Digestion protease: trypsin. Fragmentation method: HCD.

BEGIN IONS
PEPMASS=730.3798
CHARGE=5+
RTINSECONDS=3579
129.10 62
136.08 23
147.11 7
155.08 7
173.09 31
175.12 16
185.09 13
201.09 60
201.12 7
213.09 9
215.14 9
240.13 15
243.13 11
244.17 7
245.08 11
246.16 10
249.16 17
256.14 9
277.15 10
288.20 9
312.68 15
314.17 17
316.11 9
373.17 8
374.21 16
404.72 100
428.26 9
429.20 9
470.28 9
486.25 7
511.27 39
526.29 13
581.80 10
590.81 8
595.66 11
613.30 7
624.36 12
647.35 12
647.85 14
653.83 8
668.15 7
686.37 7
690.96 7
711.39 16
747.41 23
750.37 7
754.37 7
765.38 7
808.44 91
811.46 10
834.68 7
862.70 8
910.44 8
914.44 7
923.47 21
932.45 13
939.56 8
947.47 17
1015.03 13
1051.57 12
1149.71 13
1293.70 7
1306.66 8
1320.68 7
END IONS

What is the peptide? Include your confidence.
AELYEKTDKLDEALEDYKSILEKDPSIHQAR (0.90)

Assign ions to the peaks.
404.72 (y7^2) | 808.44 (y7) | 201.09 (b2) | 511.27 (y4) | 173.09 (a2) | 136.08 (immonium Y) | 747.41 (y13^2) | 923.47 (y8) | 314.17 (b3) | 947.47 (b24^3) | 249.16 (LY-CO internal) | 711.39 (y6) | 374.21 (y3) | 175.12 (y1) | 312.68 (y5^2) | 647.85 (y11^2 M+1) | 526.29 (y9^2) | 185.09 (PS internal) | 932.45 (b16^2) | 1015.03 (y17^2) | 647.35 (y11^2) | 624.36 (y5) | 1051.57 (y9) | 245.08 (DE internal) | 243.13 (EL internal) | 595.66 (y15^3) | 246.16 (y2) | 277.15 (LY internal) | 581.80 (y10-H2O^2) | 811.46 (y14^2) | 213.09 (DP internal) | 215.14 (EL-CO internal) | 429.20 (LDEA internal) | 256.14 (y4^2) | 316.11 (DEA internal) | 590.81 (y10^2) | 373.17 (EKD internal) | 1306.66 (b11) | 653.83 (b11^2) | 486.25 (KLDE internal) | 1293.70 (y11) | 201.12 (SI internal)